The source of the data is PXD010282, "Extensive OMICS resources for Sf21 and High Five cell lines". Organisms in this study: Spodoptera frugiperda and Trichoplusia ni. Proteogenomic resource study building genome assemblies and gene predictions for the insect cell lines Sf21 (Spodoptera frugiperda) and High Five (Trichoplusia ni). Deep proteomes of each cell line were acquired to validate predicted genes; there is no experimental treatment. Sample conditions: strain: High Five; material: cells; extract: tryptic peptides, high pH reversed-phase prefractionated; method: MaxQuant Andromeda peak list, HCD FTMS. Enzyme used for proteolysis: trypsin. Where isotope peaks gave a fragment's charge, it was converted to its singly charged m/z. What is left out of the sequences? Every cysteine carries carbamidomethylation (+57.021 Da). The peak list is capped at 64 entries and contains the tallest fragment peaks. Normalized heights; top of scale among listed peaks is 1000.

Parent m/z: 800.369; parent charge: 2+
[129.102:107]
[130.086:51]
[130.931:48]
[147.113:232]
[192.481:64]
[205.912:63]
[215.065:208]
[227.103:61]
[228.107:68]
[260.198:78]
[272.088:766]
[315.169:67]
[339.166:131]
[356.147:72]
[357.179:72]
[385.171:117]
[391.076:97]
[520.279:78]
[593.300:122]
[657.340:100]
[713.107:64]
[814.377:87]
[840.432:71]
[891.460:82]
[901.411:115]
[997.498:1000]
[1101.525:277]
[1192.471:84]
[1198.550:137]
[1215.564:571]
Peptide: [+42.0106]-GDGINSLEDHEMLK
Match confidence: 0.99
Modifications: acetylation on the N-terminus
Bonds covered: 9 of 13
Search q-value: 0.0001
Protein match: NCK-interacting protein with SH3 domain isoform X1 (LOC113505827, A0A7E5WUF3)
Organism: Trichoplusia ni
Neutral mass: 1598.723 Da
Residues the ladder does not order: G1-D2, S6-L7, E8-D9, E11-M12
Annotated peaks:
[129.102:107] <y1-H2O>
[130.086:51] <y1-NH3>
[130.931:48] <?>
[147.113:232] <y1>
[192.481:64] <?>
[205.912:63] <?>
[215.065:208] <b2>
[227.103:61] <?>
[228.107:68] <?>
[260.198:78] <y2>
[272.088:766] <b3>
[315.169:67] <?>
[339.166:131] <?>
[356.147:72] <?>
[357.179:72] <a4>
[385.171:117] <b4>
[391.076:97] <?>
[520.279:78] <y4>
[593.300:122] <?>
[657.340:100] <y5>
[713.107:64] <?>
[814.377:87] <?>
[840.432:71] <?>
[891.460:82] <?>
[901.411:115] <y7>
[997.498:1000] <?>
[1101.525:277] <y9>
[1192.471:84] <b11-NH3>
[1198.550:137] <y10-NH3>
[1215.564:571] <y10>